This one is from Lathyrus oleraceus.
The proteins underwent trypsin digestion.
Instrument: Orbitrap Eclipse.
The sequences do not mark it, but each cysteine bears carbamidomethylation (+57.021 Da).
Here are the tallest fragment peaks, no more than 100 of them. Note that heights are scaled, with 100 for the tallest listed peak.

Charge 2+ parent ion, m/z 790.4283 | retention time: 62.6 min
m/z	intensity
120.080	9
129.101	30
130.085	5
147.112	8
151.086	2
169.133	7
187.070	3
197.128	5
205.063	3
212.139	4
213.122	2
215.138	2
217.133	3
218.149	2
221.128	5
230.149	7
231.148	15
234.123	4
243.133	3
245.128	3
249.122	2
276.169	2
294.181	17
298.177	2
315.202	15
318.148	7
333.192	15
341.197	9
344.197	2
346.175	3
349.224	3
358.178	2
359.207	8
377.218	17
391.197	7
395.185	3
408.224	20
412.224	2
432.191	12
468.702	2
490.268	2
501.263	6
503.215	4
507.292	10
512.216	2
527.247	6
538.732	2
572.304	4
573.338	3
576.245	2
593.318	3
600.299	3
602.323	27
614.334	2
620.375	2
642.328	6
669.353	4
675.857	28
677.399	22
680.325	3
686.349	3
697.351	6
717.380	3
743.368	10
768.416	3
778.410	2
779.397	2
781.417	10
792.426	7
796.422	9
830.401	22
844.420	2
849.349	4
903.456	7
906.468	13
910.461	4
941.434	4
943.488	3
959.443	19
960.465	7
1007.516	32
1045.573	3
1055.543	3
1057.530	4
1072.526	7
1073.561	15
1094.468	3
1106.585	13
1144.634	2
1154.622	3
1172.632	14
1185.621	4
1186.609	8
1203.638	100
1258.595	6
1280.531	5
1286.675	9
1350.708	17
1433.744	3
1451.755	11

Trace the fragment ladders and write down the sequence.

With a charge of 2+, the precursor at m/z 790.4283 amounts to 1578.842 Da as a neutral molecule.

y series (read from the C-terminus; start 19.018, water plus a proton):
y1 147.112: +128.094 = K
y2 294.181: +147.069 = F
y3 408.224: +114.043 = N
y4 507.292: +99.068 = V
y5 620.375: +113.083 = L/I
y6 677.399: +57.024 = G
y7 792.426: +115.027 = D
y8 906.468: +114.042 = N
y9 1007.516: +101.048 = T
y10 1106.585: +99.069 = V
y11 1203.638: +97.053 = P
y12 1350.708: +147.070 = F
y13 1451.755: +101.047 = T
Step from the final y ion to the whole peptide (MH+): 128.09 = K

The b ladder begins at 1.007 (a proton) and is read from the N-terminus:
b2 230.149: +229.142 = perhaps K + T (order unknown)
b3 377.218: +147.069 = F
b5 573.338: +196.120 = perhaps P + V (order unknown)
b 903.456: +330.118 = a gap (residues unknown)
b 1073.561: +170.105 = perhaps A + V, or G + L/I (order unknown)
b 1172.632: +99.071 = V
b 1286.675: +114.043 = N
b 1433.744: +147.069 = F
What is left from the last b ion to MH+ less water: 128.09 = K

The peptide that matches is KTFPVTNDGLVNFK, with a calculated mass of 1578.841 Da. Caveat: nothing in these steps tells L from I.

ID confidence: near certain
Peak assignments: y11+ = 1203.638; y9+ = 1007.516; y1-H2O+ = 129.101; y12++ = 675.857; y11++ = 602.323; y6+ = 677.399; y3+ = 408.224; y12+ = 1350.708; y2+ = 294.181; b3+ = 377.218; b10+ = 1073.561; b11+ = 1172.632; y10+ = 1106.585; y8+ = 906.468; y13+ = 1451.755; y4+ = 507.292; p-H2O++ = 781.417; immonium F = 120.080; b12+ = 1286.675; y1+ = 147.112; b3-H2O+ = 359.207; y11-NH3+ = 1186.609; b8+ = 903.456; internal PV-CO = 169.133; y3-NH3+ = 391.197; b2+ = 230.149; y7+ = 792.426; internal PVTND = 527.247; internal PV = 197.128; y1-NH3+ = 130.085; internal TF-CO = 221.128; b2-H2O+ = 212.139; y11-H2O+ = 1185.621; internal FP = 245.128; b5+ = 573.338; b13+ = 1433.744; a3+ = 349.224; y11-H2O++ = 593.318; internal FP-CO = 217.133; b10-H2O+ = 1055.543; a10+ = 1045.573; b13++ = 717.380; internal TFP = 346.175; b11-H2O+ = 1154.622; y2-H2O+ = 276.169; a11+ = 1144.634; internal PVT = 298.177; internal TF = 249.122; internal FPV = 344.197; y5+ = 620.375; y4-NH3+ = 490.268; b2-NH3+ = 213.122